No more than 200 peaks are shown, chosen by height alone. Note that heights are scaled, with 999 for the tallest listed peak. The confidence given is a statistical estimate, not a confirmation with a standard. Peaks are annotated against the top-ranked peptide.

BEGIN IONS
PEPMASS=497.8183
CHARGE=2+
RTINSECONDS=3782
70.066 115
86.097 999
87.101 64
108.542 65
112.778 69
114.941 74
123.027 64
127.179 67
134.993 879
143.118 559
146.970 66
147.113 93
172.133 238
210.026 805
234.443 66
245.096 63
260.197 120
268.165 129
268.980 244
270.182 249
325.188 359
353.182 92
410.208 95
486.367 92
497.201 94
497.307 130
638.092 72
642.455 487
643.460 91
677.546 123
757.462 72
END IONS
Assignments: y1 147.113, y2 260.197, y4 486.367, y6 642.455, b4 353.182, b5 410.208, a4 325.188, int. IGV 270.182, imm L/I 86.097, imm L/I isotope 87.101, y6 isotope 643.460
What it could be:
1. (pyro)-QAGIGVIILK (almost certain)
Elemental formula: C47H83N11O12; Theoretical neutral mass: 993.6223 Da; Precursor error: -0.2 ppm; Explained intensity: 41%; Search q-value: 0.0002; Taxon: Synechocystis sp.; Precursor neutral mass: 993.622 Da

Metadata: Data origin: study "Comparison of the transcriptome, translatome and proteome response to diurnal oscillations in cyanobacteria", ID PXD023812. The sample was sourced from Synechocystis sp. PCC 6803 substr. GT-I. Bead-beating lysis in 8 M urea/TEAB, DTT/CAA reduction-alkylation, Lys-C then trypsin digestion, C18 Sep-Pak cleanup; nanoLC on 50 cm C18 column, 90 min gradient, Q Exactive HF data-dependent Top 8 acquisition. Conditions of this sample: strain: PCC 6803 substrain GT-I; material: cells; medium: BG-11; setting: turbidostat photobioreactor, artificial day-night light regime, 7% CO2. Cleavage enzyme: trypsin. The peptide ions were fragmented by HCD; the mass spectrometer was Q Exactive HF.